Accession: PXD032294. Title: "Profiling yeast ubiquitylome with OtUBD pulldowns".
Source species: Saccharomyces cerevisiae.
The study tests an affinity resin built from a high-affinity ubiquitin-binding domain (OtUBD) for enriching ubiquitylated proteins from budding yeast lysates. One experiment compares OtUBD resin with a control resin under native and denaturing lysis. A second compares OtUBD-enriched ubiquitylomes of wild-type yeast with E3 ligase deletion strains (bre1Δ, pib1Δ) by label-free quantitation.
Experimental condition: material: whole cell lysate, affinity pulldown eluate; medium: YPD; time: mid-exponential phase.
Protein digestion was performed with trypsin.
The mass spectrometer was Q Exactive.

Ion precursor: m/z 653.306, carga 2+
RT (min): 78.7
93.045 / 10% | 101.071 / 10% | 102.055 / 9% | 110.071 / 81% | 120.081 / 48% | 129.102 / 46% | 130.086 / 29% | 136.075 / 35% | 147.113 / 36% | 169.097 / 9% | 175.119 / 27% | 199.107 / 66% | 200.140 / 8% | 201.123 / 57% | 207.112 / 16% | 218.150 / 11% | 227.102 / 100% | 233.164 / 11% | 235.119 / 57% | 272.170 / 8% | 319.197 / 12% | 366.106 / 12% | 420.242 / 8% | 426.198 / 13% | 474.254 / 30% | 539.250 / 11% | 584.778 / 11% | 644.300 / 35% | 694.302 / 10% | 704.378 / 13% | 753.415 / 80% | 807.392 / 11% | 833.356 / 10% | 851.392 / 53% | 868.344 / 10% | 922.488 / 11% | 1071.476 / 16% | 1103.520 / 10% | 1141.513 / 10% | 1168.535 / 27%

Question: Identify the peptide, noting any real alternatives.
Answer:
#1 HPC[+45.9877]FNLGATTAK (0.99)

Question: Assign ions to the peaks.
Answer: 110.071 (immonium H); 120.081 (immonium F); 129.102 (y1-H2O); 130.086 (y1-NH3); 147.113 (y1); 200.140 (y2-H2O); 201.123 (y2-NH3); 218.150 (y2); 235.119 (b2); 319.197 (y3); 366.106 (b3-H2O); 420.242 (y4); 474.254 (y5-NH3); 584.778 (y11^2); 644.300 (parent-H2O^2); 922.488 (y9)